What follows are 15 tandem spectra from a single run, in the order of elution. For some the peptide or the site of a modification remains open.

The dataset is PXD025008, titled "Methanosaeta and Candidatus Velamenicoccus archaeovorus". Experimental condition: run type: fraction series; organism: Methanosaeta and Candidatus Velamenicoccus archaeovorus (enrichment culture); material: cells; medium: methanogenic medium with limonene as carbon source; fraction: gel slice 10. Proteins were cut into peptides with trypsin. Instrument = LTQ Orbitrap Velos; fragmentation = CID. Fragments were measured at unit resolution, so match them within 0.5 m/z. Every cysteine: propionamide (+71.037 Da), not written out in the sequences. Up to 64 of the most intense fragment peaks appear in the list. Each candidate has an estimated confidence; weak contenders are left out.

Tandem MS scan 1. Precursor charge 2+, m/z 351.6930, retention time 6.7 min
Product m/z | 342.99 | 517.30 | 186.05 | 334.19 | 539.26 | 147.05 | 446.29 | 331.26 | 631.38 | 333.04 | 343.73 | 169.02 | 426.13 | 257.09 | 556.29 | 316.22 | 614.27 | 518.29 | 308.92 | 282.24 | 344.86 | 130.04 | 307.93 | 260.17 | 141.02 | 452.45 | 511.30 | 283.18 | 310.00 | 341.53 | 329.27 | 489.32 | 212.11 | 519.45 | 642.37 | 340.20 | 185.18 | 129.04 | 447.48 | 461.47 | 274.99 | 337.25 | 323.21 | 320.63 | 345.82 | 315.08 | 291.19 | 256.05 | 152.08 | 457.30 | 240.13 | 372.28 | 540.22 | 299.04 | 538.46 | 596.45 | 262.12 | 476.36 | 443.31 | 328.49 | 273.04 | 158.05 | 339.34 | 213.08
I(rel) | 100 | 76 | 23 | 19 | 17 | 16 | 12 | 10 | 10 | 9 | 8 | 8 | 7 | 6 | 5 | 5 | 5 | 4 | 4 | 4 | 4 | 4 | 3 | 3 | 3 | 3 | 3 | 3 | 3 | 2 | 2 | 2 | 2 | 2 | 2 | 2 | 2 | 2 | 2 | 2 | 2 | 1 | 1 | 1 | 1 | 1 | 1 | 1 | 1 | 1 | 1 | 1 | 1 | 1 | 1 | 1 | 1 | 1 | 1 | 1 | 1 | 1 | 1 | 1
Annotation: 147.05 is y1 | 260.17 is y2 | 331.26 is y3 | 446.29 is y4 | 517.30 is y5 | 631.38 is y6 | 316.22 is y6++ | 186.05 is b2 | 257.09 is b3 | 556.29 is b6 | 130.04 is y1-NH3 | 614.27 is y6-NH3 | 169.02 is b2-NH3 | 426.13 is b5-NH3 | 539.26 is b6-NH3 | 342.99 is parent-H2O++ | 447.48 is y4 13C | 518.29 is y5 13C | 540.22 is b6-NH3 13C
Suggested sequence: ANADAIK [95%]

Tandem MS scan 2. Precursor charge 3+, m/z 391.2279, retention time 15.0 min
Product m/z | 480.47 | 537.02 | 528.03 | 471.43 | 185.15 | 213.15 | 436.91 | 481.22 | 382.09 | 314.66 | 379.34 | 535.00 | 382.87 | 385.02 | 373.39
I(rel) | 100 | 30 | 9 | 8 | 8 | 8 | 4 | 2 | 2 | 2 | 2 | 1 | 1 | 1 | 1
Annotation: 436.91 is y7++ | 480.47 is y8++ | 537.02 is y9++ | 213.15 is b2 | 471.43 is y8-H2O++ | 528.03 is y9-H2O++ | 185.15 is a2
Suggested sequence: VLSWNRVAAR [85%]

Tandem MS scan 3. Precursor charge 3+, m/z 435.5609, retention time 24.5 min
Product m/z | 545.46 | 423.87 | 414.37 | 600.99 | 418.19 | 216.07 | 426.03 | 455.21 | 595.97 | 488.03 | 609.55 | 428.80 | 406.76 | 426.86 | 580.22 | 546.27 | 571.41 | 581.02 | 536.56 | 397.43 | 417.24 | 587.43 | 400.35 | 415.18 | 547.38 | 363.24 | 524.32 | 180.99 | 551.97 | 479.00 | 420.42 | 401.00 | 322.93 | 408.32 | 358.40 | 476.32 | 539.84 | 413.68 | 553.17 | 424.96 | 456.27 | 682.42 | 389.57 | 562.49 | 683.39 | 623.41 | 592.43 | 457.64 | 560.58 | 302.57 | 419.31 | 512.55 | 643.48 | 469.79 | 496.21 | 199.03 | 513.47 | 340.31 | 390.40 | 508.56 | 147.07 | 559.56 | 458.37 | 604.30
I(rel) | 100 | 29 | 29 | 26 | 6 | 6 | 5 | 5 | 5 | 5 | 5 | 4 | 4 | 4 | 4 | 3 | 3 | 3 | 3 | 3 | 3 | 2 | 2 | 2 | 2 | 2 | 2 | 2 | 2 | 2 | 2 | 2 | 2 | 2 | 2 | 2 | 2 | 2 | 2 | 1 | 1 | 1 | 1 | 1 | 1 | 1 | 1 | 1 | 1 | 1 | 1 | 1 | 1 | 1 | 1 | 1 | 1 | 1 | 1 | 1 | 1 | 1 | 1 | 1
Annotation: 363.24 is y3 | 488.03 is y8++ | 545.46 is y9++ | 609.55 is y10++ | 216.07 is b2 | 414.37 is y7-H2O++
Suggested sequence: SQDEIQKITDK [90%]

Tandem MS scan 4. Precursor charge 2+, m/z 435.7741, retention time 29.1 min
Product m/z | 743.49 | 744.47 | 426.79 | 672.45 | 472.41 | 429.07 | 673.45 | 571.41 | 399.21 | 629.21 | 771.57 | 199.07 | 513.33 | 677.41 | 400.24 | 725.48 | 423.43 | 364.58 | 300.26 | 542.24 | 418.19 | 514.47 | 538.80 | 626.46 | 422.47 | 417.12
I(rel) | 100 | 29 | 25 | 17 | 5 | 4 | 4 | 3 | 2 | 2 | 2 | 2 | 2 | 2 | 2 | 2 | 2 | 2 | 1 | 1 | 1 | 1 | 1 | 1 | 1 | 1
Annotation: none made
Suggested sequence: not identified

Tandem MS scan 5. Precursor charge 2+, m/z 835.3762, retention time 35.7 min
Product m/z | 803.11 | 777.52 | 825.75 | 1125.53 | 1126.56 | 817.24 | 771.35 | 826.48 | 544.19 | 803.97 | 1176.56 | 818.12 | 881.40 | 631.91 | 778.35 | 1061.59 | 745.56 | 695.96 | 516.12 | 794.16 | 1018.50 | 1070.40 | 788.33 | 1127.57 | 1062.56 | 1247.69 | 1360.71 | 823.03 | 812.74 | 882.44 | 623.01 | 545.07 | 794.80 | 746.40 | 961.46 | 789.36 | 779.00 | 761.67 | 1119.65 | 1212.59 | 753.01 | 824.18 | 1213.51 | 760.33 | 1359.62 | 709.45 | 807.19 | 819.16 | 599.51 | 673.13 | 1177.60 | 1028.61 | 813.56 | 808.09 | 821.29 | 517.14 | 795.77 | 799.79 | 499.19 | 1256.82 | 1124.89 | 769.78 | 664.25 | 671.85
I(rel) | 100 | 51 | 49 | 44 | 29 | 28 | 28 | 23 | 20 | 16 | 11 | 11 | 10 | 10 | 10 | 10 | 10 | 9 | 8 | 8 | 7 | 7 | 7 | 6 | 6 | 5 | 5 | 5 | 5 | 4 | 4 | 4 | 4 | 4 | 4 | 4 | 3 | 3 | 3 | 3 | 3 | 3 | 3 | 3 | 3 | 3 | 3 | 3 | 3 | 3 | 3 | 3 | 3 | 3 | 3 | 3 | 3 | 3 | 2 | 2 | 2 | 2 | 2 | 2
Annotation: none made
Suggested sequence: unknown

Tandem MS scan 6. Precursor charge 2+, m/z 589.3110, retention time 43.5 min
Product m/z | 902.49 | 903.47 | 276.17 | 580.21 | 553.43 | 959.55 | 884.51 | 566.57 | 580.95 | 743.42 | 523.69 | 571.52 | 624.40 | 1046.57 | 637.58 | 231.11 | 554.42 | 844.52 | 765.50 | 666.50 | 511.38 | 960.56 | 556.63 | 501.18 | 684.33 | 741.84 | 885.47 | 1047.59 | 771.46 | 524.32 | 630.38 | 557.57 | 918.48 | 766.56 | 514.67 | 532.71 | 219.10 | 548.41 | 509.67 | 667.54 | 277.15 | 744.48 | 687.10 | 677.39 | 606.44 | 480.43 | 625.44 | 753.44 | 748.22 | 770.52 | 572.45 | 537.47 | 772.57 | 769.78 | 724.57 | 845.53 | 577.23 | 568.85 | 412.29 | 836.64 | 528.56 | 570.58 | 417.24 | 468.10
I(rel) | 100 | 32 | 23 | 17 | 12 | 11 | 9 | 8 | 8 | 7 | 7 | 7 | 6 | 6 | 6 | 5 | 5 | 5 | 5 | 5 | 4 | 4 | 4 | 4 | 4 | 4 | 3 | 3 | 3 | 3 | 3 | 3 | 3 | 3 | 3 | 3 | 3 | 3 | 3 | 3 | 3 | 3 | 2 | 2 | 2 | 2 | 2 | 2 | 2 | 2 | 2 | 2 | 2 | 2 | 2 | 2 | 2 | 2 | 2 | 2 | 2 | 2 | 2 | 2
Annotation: none made
Suggested sequence: unknown

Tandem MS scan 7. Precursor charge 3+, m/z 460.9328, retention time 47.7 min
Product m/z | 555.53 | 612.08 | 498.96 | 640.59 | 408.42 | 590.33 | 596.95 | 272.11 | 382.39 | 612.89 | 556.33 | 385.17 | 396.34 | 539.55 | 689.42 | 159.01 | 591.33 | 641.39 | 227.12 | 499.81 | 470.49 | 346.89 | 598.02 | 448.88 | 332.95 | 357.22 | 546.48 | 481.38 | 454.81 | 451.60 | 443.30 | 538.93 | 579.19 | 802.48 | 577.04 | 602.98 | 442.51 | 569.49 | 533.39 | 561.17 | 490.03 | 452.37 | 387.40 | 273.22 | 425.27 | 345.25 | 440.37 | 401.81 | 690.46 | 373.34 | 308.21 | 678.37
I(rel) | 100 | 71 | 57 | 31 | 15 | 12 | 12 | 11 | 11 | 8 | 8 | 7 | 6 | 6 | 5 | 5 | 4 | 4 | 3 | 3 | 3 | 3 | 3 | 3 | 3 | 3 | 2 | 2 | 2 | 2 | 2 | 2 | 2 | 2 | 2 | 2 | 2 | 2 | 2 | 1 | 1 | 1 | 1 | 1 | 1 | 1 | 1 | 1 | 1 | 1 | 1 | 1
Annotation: none made
Suggested sequence: no reliable match

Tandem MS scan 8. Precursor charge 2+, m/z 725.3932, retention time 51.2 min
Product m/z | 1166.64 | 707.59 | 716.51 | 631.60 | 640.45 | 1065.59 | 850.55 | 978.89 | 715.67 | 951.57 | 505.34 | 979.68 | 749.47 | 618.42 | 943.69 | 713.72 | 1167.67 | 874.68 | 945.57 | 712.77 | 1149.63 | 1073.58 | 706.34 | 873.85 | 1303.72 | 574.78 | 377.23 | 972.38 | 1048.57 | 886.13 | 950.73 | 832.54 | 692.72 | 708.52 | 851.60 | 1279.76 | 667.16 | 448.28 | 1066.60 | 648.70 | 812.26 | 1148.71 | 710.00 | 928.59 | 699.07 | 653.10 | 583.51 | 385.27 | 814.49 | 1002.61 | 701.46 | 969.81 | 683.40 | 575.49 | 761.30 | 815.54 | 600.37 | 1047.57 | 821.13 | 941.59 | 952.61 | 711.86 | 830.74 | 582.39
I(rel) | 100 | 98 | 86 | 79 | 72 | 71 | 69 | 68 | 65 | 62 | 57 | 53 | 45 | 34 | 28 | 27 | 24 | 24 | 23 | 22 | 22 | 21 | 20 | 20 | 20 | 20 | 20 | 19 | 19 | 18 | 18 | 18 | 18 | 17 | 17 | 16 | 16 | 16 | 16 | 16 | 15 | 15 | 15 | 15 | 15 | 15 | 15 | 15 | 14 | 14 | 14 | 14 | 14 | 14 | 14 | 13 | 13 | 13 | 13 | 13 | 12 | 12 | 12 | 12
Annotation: none made
Suggested sequence: not identified

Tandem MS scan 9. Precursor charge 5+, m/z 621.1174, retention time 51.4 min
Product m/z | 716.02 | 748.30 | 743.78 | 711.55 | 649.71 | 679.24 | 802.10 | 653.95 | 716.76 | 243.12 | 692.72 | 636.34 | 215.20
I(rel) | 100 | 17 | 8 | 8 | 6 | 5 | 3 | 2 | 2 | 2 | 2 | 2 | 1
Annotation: 649.71 is y18+++ | 802.10 is y23+++ | 243.12 is b2 | 743.78 is b21+++
Suggested sequence: LEFTAHGASIEGPDKSTVYSHPEGVVVFK [60%]

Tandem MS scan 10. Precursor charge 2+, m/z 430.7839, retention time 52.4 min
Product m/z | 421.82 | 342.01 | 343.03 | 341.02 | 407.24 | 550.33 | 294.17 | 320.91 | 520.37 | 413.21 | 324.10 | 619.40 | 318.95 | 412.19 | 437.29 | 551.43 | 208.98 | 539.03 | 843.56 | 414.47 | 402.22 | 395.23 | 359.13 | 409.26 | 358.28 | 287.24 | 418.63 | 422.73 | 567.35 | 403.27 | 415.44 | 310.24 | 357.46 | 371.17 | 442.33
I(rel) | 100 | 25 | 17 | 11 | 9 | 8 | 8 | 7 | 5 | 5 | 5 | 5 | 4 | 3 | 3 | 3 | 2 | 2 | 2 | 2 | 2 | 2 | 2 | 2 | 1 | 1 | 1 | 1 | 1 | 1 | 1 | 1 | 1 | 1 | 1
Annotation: 294.17 is y2 | 407.24 is y3 | 520.37 is y4 | 619.40 is y5 | 341.02 is b3 | 567.35 is b5 | 324.10 is b3-NH3 | 437.29 is b4-NH3 | 550.33 is b5-NH3 | 421.82 is parent-H2O++ | 551.43 is b5-NH3 13C
Suggested sequence: QIVLLFK [75%]

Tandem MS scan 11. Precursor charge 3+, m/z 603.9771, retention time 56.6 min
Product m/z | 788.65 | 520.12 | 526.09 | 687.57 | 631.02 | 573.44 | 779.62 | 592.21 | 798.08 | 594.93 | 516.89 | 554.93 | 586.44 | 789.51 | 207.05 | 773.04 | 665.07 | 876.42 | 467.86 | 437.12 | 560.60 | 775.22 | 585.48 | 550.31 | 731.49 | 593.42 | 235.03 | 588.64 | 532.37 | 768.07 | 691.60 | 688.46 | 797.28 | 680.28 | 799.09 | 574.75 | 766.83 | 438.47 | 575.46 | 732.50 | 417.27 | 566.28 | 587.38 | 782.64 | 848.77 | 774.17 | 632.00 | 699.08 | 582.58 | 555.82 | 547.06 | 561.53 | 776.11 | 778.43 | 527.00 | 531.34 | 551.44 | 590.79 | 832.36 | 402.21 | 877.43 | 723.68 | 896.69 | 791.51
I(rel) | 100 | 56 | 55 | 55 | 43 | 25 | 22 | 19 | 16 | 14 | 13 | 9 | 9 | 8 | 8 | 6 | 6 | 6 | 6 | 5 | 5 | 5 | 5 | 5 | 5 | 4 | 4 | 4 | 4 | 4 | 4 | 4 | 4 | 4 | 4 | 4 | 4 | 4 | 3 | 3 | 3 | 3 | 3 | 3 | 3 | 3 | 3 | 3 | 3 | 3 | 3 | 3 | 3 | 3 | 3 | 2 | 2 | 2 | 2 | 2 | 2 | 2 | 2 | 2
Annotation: none made
Suggested sequence: not identified

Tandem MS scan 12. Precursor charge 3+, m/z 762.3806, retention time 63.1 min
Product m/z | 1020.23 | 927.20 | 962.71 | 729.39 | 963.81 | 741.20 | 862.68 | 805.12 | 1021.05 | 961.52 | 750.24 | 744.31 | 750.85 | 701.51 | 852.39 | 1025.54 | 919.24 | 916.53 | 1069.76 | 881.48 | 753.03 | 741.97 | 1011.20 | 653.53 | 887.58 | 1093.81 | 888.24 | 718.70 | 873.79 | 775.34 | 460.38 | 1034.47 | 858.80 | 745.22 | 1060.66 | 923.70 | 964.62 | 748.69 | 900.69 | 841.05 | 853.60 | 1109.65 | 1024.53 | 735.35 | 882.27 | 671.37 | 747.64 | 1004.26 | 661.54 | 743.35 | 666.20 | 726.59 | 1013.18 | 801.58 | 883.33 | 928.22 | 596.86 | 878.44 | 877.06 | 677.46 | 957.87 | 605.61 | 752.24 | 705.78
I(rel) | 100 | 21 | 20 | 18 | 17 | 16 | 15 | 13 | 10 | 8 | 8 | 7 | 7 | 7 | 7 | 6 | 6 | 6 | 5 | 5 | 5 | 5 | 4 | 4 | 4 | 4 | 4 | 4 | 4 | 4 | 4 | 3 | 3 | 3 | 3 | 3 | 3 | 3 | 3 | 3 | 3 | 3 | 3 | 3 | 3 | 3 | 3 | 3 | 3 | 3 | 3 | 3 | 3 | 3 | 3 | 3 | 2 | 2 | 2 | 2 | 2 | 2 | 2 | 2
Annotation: none made
Suggested sequence: no confident match

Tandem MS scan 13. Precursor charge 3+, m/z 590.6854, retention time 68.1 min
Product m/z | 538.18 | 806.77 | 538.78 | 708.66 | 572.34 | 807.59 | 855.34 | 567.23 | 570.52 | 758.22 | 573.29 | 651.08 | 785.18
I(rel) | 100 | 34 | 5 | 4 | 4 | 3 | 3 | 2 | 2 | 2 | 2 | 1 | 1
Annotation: 708.66 is y12++ | 758.22 is y13++ | 806.77 is y14++ | 538.18 is y14+++
Suggested sequence: ASPVDLTLPEKFVILK [85%]

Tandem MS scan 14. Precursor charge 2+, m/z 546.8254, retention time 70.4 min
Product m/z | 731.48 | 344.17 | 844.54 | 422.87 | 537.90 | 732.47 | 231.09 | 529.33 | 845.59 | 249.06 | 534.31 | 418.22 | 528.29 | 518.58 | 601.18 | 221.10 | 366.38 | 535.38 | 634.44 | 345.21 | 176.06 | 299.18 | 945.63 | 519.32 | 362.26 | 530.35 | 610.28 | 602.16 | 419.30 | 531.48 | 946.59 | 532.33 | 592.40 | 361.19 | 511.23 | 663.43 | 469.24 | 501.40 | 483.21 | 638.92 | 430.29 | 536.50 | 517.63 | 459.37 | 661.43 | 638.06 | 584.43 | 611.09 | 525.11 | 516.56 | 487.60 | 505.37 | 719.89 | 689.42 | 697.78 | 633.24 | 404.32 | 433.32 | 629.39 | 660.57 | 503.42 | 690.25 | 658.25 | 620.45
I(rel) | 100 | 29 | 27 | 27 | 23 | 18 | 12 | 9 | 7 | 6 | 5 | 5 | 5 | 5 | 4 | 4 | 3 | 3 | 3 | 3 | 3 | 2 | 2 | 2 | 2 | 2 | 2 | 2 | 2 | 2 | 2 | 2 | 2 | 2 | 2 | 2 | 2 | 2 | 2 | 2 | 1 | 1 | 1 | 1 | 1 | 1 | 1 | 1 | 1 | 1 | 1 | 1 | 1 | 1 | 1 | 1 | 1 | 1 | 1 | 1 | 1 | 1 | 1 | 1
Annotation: none made
Suggested sequence: unassigned

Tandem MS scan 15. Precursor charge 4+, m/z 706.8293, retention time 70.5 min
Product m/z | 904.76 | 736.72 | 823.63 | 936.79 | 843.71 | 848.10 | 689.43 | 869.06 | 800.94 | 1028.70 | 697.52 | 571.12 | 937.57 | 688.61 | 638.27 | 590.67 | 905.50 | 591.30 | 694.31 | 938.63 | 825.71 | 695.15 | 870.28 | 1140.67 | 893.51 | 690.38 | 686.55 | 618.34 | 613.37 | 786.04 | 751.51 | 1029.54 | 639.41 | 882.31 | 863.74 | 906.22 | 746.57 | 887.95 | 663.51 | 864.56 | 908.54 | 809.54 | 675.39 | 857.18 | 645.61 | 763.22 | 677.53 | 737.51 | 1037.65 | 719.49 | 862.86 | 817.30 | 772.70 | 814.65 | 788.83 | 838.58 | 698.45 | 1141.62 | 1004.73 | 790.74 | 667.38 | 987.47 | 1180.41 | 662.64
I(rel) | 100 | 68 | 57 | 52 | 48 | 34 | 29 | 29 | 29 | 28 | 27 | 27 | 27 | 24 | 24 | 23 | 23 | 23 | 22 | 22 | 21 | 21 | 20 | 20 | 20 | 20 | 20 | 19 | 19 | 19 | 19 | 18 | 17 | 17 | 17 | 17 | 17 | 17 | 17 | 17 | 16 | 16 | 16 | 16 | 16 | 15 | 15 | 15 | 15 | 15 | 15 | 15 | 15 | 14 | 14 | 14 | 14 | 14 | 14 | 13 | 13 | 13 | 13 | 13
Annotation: none made
Suggested sequence: no peptide assigned